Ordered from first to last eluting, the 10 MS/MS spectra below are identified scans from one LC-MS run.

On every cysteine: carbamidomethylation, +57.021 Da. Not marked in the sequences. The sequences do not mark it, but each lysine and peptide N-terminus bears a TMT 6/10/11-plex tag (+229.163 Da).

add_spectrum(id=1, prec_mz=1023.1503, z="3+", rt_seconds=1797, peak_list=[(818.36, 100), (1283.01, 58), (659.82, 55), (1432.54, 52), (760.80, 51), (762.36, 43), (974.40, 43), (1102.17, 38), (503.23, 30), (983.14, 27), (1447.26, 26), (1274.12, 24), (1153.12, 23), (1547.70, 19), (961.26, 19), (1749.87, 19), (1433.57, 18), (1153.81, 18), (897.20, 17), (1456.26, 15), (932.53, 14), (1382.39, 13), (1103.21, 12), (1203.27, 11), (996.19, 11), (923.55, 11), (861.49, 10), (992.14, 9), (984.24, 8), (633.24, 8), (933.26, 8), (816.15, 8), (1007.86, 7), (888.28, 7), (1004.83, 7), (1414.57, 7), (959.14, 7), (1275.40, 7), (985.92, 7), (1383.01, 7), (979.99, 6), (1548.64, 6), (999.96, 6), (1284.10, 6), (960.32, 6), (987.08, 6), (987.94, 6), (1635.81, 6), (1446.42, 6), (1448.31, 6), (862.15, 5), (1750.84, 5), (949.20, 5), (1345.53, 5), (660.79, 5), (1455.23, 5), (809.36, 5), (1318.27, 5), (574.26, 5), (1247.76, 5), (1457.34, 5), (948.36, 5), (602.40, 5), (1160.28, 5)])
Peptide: SADAGSQKDSDDSAATPQDETVEER (prob. 0.99)
Backbone bonds with an ion: 14 of 24 | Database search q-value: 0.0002 | Species: Homo sapiens
Labelled peaks: y5+ (633.24), y6+ (762.36), y9+ (1102.17), y10+ (1203.27), y12+ (1345.53), y13+ (1432.54), y14+ (1547.70), y16+ (1749.87), y21++ (1247.76), y22++ (1283.01), b3+ (503.23), b4+ (574.26), b9++ (659.82), b11++ (760.80), b12+ (1635.81), b12++ (818.36), b13++ (862.15), b14++ (897.20), b16++ (983.14), b19++ (1153.81), b22++ (1318.27), b23++ (1382.39), b24++ (1447.26), y13-H2O+ (1414.57), y22-H2O++ (1274.12), b12-H2O++ (809.36), b16-H2O++ (974.40), y17++ or b15++ (932.53), y9+ M+1 (1103.21), y13+ M+1 (1433.57), y14+ M+1 (1548.64), y16+ M+1 (1750.84)

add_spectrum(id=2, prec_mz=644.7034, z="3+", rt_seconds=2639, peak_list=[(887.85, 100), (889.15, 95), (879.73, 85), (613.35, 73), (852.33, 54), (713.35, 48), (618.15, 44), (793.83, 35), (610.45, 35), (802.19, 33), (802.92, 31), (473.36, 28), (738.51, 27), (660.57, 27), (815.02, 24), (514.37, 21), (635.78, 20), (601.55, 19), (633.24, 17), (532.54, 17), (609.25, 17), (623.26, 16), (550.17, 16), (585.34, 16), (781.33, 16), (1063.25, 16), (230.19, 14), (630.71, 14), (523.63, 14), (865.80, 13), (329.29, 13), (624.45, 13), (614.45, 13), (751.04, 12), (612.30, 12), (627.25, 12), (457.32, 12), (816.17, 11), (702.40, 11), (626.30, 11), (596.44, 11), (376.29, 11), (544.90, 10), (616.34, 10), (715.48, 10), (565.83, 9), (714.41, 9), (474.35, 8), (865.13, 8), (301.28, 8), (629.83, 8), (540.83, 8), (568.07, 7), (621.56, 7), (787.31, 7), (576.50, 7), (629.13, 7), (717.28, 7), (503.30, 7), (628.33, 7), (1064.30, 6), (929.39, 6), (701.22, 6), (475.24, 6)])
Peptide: VQGVPAAPNRPIAQER (prob. 0.99)
Backbone bonds with an ion: 13 of 15 | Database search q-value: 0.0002 | Species: Homo sapiens
Labelled peaks: y4+ (503.30), y5+ (616.34), y6+ (713.35), y9++ (540.83), y10++ (576.50), y11++ (612.30), y12++ (660.57), y14++ (738.51), y15++ (802.19), b1+ (329.29), b2+ (457.32), b3+ (514.37), b4+ (613.35), b6+ (781.33), b7+ (852.33), b10++ (610.45), b12++ (715.48), b13++ (751.04), b14++ (815.02), b15++ (879.73), b10-H2O++ (601.55), a1+ (301.28), a4+ (585.34), b4+ M+1 (614.45), y6+ M+1 (714.41)

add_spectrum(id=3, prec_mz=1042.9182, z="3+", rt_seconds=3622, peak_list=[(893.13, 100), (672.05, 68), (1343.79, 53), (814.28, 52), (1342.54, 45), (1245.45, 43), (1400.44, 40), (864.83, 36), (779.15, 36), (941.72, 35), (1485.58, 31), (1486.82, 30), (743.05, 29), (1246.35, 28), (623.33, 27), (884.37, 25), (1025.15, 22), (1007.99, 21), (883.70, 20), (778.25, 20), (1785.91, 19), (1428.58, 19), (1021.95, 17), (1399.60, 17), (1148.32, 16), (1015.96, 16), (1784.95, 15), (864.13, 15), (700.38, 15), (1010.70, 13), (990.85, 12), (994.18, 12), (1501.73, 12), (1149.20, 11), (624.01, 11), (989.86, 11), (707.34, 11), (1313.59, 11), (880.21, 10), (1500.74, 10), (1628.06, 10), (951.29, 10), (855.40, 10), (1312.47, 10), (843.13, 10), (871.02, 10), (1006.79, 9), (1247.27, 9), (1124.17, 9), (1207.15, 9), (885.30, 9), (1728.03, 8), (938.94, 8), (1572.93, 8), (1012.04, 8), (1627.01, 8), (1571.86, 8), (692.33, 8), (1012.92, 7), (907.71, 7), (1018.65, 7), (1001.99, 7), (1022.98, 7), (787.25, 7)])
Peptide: VLGQSSSKPAAAATGPPPGNTSSTQK (prob. 0.99)
Backbone bonds with an ion: 13 of 25 | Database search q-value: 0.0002 | Species: Homo sapiens
Labelled peaks: y4+ (692.33), y5+ (779.15), y6+ (880.21), y7+ (994.18), y9+ (1148.32), y10+ (1245.45), y12++ (700.38), y13+ (1500.74), y14+ (1571.86), y21++ (1207.15), b10++ (707.34), b11++ (743.05), b12++ (778.25), b13+ (1627.01), b13++ (814.28), b14++ (864.83), b17++ (989.86), b20++ (1124.17), b24++ (1312.47), b14-H2O++ (855.40), b8++ or y10++ (623.33), b9++ or y11++ (672.05), y17-H2O++ or b15-H2O++ (883.70), b15++ or y17++ (893.13), y18++ or b16++ (941.72), y11+ or b9+ (1342.54), y12+ or y25++ (1399.60), b15+ or y17+ (1784.95), y9+ M+1 (1149.20), y10+ M+1 (1246.35), y14+ M+1 (1572.93), b13+ M+1 (1628.06)

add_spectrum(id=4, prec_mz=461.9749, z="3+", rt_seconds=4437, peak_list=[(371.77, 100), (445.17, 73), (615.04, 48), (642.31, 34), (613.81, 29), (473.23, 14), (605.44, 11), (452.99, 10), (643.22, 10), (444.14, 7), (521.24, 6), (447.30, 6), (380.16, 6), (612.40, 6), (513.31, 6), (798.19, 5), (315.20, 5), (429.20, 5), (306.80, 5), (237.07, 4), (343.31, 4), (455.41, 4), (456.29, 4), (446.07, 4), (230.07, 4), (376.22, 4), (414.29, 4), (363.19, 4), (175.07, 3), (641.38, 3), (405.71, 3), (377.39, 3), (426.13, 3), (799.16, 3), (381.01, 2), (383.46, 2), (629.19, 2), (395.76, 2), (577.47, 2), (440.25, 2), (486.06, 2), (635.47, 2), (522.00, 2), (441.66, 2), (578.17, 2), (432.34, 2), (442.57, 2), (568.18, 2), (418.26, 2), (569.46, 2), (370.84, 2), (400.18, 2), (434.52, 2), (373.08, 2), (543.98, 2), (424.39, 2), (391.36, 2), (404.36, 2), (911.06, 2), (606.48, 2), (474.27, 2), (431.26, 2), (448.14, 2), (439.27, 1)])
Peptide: IAVEIPKR (prob. 0.95)
Backbone bonds with an ion: 5 of 7 | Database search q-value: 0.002 | Species: Homo sapiens
Labelled peaks: y1+ (175.07), y4++ (371.77), y6++ (486.06), y7++ (521.24), b1+ (343.31), b2+ (414.29), b3+ (513.31), b4+ (642.31), b7++ (605.44), y3-NH3+ (612.40), b4+ M+1 (643.22)

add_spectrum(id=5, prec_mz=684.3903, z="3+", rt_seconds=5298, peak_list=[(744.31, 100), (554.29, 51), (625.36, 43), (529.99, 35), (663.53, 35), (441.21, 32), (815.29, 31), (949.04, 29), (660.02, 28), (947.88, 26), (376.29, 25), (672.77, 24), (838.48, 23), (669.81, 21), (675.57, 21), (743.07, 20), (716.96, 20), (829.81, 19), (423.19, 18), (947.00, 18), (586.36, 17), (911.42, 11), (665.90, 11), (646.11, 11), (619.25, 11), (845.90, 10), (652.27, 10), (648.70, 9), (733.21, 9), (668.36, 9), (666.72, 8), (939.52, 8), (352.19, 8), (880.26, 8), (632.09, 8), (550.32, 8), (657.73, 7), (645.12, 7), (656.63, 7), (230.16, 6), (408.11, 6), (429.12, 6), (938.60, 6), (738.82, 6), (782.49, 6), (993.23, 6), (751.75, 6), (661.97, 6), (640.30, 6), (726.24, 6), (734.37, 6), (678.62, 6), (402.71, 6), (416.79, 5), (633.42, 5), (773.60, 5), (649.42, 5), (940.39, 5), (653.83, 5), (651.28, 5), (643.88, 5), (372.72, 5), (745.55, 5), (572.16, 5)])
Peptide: MNKPELFNGGEK (prob. 0.99)
Backbone bonds with an ion: 7 of 11 | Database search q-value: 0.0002 | Species: Homo sapiens
Labelled peaks: y1+ (376.29), y4+ (619.25), y5+ (733.21), y6++ (441.21), y11++ (845.90), b3++ (416.79), b5++ (529.99), b6++ (586.36), b7++ (660.02), b8++ (716.96), b11++ (838.48), b4-H2O+ (911.42)

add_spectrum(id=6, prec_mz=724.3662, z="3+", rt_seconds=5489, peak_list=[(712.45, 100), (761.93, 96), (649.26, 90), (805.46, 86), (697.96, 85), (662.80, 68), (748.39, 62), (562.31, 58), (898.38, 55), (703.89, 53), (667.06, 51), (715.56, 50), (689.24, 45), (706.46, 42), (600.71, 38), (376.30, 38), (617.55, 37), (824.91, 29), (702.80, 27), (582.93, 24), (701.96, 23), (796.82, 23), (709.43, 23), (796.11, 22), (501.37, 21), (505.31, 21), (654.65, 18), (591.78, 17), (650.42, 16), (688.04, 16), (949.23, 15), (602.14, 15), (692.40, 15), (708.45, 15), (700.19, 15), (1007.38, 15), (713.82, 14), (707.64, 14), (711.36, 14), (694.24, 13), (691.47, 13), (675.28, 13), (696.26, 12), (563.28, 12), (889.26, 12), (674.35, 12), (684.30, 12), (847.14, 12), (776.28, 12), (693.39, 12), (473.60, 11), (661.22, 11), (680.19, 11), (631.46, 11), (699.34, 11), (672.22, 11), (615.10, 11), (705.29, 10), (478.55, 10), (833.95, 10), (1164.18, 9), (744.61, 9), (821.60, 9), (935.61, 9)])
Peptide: DHYENLYCVVSGEK (prob. 0.99)
Backbone bonds with an ion: 9 of 13 | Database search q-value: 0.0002
Labelled peaks: y1+ (376.30), y2+ (505.31), y3+ (562.31), y4+ (649.26), y5+ (748.39), y7+ (1007.38), y10++ (699.34), b6++ (501.37), b7++ (582.93), b8++ (662.80), b9++ (712.45), b10++ (761.93), b11++ (805.46), b12++ (833.95), b13++ (898.38), y3+ M+1 (563.28), y4+ M+1 (650.42)

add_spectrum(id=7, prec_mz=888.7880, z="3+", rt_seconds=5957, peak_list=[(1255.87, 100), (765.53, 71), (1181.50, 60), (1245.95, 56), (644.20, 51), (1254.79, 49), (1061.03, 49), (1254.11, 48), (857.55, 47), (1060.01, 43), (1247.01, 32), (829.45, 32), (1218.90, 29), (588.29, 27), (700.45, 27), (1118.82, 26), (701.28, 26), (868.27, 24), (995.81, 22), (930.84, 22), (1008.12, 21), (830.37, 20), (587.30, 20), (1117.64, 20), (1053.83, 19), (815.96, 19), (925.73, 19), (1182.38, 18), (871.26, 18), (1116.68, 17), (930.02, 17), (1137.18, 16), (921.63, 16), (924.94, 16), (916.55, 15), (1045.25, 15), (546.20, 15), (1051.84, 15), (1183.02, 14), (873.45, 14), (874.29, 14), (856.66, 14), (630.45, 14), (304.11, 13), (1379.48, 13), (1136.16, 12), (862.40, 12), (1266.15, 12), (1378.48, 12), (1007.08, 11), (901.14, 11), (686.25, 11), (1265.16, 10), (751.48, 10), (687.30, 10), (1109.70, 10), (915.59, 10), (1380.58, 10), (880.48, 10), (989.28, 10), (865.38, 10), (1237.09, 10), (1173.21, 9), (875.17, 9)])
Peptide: AEEQEKLLEESNMELEER (prob. 0.99)
Backbone bonds with an ion: 14 of 17 | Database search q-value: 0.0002 | Species: Homo sapiens
Labelled peaks: y2+ (304.11), y4+ (546.20), y11+ (1378.48), y13++ (924.94), y15++ (1053.83), y17++ (1183.02), b6++ (587.30), b7++ (644.20), b8++ (700.45), b10++ (829.45), b11++ (873.45), b12++ (930.02), b13++ (995.81), b14++ (1060.01), b15++ (1116.68), b16++ (1181.50), b17++ (1245.95), y11+ M+1 (1379.48)

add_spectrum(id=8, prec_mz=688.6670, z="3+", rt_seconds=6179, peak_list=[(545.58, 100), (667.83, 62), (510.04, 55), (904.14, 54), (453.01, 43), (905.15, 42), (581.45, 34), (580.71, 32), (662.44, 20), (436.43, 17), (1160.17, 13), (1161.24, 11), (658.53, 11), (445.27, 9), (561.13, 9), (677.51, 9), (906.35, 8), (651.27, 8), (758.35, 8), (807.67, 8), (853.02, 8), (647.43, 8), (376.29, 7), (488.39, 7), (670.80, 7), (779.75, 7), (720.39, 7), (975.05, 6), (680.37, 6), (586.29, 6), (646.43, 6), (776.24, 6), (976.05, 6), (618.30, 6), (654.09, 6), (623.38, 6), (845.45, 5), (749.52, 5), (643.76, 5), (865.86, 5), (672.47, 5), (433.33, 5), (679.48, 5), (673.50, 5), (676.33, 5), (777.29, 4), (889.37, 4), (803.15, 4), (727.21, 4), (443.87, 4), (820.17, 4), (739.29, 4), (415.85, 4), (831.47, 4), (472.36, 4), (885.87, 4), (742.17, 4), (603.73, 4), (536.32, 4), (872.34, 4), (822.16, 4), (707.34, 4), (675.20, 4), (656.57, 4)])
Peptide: MAADASLEAAPCWTGAGR (prob. 0.90)
Backbone bonds with an ion: 5 of 17 | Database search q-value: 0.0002 | Species: Homo sapiens
Labelled peaks: y8+ (904.14), y8++ (453.01), y9++ (488.39), b4+ (618.30), b6+ (776.24), b7+ (889.37), b7++ (445.27), b9++ (545.58), b10++ (580.71), b6-H2O+ (758.35)

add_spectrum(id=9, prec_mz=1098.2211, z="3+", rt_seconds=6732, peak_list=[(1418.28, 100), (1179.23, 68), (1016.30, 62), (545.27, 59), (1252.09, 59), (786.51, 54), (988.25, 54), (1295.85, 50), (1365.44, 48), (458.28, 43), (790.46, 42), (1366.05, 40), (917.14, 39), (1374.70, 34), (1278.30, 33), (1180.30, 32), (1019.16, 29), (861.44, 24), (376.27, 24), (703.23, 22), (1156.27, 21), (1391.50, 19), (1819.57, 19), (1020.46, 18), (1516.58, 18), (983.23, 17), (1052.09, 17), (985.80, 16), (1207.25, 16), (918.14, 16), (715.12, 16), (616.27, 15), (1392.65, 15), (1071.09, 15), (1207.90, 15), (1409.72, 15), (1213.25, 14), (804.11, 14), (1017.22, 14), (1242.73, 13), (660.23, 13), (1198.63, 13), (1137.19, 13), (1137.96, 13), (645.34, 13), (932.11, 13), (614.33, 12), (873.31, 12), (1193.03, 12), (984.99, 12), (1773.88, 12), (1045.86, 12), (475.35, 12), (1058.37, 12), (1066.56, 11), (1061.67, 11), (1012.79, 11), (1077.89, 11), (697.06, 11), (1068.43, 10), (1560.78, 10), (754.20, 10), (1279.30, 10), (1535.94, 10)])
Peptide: TSPVTASDPAGPSYAAATLQASSAASSASPVSR (prob. 0.99)
Backbone bonds with an ion: 14 of 32 | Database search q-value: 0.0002 | Species: Homo sapiens
Labelled peaks: y4+ (458.28), y5+ (545.27), y6+ (616.27), y7+ (703.23), y8+ (790.46), y9+ (861.44), b4+ (614.33), b6+ (786.51), b7+ (873.31), b8+ (988.25), b14+ (1560.78), b17+ (1773.88), b20++ (1058.37), b25++ (1252.09), b26++ (1295.85), b28++ (1374.70), b29++ (1418.28), b31++ (1516.58)

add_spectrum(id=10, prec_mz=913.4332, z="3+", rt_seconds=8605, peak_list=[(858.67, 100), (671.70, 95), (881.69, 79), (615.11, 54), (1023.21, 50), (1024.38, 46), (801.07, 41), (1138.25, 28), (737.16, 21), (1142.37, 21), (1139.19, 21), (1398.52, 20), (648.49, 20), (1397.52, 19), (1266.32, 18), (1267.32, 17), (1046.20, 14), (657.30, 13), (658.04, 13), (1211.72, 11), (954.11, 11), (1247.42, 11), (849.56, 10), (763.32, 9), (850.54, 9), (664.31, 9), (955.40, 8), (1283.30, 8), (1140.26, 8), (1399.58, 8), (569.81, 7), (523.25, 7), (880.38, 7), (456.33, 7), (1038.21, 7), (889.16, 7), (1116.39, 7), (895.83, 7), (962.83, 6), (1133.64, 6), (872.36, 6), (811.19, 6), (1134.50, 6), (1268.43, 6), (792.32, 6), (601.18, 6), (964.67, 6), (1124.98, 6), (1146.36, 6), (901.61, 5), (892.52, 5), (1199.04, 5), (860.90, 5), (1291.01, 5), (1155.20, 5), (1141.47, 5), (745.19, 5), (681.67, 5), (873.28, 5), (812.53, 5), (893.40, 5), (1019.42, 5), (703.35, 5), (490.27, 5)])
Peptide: HGVSQTDCNIMQDPDFSFLAAR (prob. 0.99)
Backbone bonds with an ion: 11 of 21 | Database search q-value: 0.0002 | Species: Homo sapiens
Labelled peaks: y6+ (664.31), y7+ (811.19), y9+ (1023.21), y10+ (1138.25), y11+ (1266.32), y12+ (1397.52), b3+ (523.25), b7+ (954.11), b9++ (615.11), b10++ (671.70), b11++ (737.16), b12++ (801.07), b13++ (858.67), b19++ (1211.72), b20++ (1247.42), b15-H2O++ (955.40), y10+ M+1 (1139.19), y11+ M+1 (1267.32), y12+ M+1 (1398.52)

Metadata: The sample was obtained from Homo sapiens. Conditions of this sample: run type: fraction series; material: hiPSC-derived pancreatic endocrine cells and adult pancreatic islets (mixed in TMT pool); extract: basic pH reversed-phase peptide fraction. Proteins were digested with trypsin. For these measurements the instrument was Orbitrap Fusion and fragmentation was done by CID. The fragment scans are low resolution (about ±0.5 m/z).